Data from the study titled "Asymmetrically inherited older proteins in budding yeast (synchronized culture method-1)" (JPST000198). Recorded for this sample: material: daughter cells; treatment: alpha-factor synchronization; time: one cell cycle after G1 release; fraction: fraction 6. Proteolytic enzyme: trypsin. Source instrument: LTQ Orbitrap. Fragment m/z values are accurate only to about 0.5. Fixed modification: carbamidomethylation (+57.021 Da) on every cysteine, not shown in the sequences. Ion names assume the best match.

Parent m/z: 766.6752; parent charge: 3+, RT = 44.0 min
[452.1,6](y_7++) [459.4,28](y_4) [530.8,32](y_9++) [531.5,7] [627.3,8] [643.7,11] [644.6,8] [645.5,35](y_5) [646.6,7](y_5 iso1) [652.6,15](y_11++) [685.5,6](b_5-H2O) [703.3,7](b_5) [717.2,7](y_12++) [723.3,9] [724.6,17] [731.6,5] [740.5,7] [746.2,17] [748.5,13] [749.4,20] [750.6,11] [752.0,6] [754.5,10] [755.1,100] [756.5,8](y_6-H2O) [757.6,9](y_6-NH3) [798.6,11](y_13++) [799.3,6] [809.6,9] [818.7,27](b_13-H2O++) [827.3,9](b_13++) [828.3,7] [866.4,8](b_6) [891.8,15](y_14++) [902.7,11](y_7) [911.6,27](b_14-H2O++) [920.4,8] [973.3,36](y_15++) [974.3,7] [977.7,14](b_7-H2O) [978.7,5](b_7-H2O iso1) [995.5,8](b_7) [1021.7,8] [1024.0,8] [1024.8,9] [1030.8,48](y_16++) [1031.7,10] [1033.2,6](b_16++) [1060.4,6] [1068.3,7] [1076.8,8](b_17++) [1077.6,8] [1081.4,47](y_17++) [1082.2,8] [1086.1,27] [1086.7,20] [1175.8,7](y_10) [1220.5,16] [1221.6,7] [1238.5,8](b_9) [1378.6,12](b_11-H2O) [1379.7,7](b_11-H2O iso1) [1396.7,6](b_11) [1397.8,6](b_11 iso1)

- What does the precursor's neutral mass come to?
  Take the m/z, subtract 1.00728, multiply what remains by 3, and you get 2297.004 Da.

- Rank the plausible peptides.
  HTDYWYEQDSAKEWPQSK - secure, 99%

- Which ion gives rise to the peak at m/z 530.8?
  It is y_9++ at m/z 530.8: the last 9 residues (SAKEWPQSK), charge 2+.

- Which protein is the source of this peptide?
  DNA-directed RNA polymerase II subunit RPB3 (RPB3, P16370), residues 188 to 205.

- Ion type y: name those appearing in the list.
  y4, y5, y7, y9, y10, y11, y12, y13, y14, y15, y16 and y17.

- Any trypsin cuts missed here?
  Missed after K12; count 1.